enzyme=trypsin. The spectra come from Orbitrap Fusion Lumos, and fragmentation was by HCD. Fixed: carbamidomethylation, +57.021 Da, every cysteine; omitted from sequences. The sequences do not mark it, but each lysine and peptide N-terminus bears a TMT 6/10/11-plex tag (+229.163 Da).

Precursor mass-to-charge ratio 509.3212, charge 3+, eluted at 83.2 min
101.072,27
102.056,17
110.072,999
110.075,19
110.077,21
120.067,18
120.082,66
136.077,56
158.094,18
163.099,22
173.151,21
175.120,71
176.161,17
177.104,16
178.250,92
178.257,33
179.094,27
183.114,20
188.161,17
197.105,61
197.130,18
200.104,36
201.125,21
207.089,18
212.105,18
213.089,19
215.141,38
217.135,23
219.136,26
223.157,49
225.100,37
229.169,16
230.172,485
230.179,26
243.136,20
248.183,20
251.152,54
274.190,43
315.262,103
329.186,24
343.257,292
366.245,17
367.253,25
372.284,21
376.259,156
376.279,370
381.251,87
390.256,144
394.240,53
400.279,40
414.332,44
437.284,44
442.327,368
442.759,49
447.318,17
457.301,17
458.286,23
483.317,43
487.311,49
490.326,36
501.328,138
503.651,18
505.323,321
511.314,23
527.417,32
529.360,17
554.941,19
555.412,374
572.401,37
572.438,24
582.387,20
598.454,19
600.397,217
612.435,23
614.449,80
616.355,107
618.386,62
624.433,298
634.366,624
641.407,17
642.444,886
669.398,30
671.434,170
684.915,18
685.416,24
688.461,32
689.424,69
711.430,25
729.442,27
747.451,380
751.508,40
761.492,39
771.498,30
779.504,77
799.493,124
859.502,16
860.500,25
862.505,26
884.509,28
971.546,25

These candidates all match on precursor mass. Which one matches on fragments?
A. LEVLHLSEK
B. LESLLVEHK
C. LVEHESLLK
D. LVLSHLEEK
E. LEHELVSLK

D: LVLSHLEEK.

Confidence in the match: firm
Matched peaks: 110.072: immonium H; 642.444: b4; 634.366: y3; 230.172: cleaved tag; 747.451: y4; 555.412: b3; 376.279: y1; 442.327: b2; 505.323: y2; 624.433: b4-H2O; 343.257: b1; 390.256: b5++; 616.355: y3-H2O; 315.262: a1; 381.251: b5-H2O++; 614.449: a4; 779.504: b5; 197.105: internal SH-CO; 251.152: internal HL; 223.157: internal HL-CO; 442.759: y5++; 487.311: y2-H2O; 414.332: a2; 751.508: a5; 761.492: b5-H2O; 215.141: internal LE-CO; 225.100: internal SH; 527.417: a3; 884.509: y5; 729.442: y4-H2O; 971.546: y6; 201.125: internal LS; 243.136: internal LE; 183.114: internal LS-H2O; 207.089: internal SH-H2O; 102.056: immonium E